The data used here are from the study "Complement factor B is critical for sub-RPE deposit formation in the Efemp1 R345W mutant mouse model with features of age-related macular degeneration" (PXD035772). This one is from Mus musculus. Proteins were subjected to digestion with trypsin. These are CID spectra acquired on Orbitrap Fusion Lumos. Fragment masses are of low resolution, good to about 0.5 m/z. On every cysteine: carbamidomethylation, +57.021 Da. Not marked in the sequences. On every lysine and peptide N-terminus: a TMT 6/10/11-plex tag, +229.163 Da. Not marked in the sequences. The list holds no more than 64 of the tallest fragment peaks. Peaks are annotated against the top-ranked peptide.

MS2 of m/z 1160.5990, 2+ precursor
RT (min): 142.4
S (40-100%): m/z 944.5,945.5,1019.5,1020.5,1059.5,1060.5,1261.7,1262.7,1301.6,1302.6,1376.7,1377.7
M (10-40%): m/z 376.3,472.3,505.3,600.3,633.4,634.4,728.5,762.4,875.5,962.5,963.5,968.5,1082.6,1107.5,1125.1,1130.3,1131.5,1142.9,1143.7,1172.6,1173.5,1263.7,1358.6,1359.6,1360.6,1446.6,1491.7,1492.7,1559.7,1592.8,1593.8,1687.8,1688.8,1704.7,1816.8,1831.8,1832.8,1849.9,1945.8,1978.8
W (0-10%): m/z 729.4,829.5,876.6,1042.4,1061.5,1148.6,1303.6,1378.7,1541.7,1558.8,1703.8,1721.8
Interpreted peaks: 376.3 y1, 472.3 b2, 505.3 y2, 600.3 b3, 633.4 y3, 634.4 y3 M+1, 728.5 b4, 729.4 b4 M+1, 762.4 y4, 829.5 b5, 875.5 y5, 876.6 y5 M+1, 944.5 b6, 945.5 b6 M+1, 962.5 y6, 963.5 y6 M+1, 1019.5 y7, 1020.5 y7 M+1, 1042.4 b7-NH3, 1059.5 b7, 1060.5 b7 M+1, 1148.6 y8, 1172.6 b8, 1261.7 y9, 1301.6 b9, 1358.6 b10, 1359.6 y10-NH3, 1360.6 y10-NH3 M+1, 1376.7 y10, 1491.7 y11, 1541.7 b12-NH3, 1558.8 b12, 1592.8 y12, 1687.8 b13, 1703.8 y13-NH3, 1704.7 y13-NH3 M+1, 1831.8 y14-NH3
Call: LEQQTDDLEGSLEQEK (confidence 99%)
PTMs: only the fixed ones; Chemical formula: C92[13C]8H164N22[15N]2O38; Monoisotopic mass: 2319.1847 Da; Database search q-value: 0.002; Taxon: Mus musculus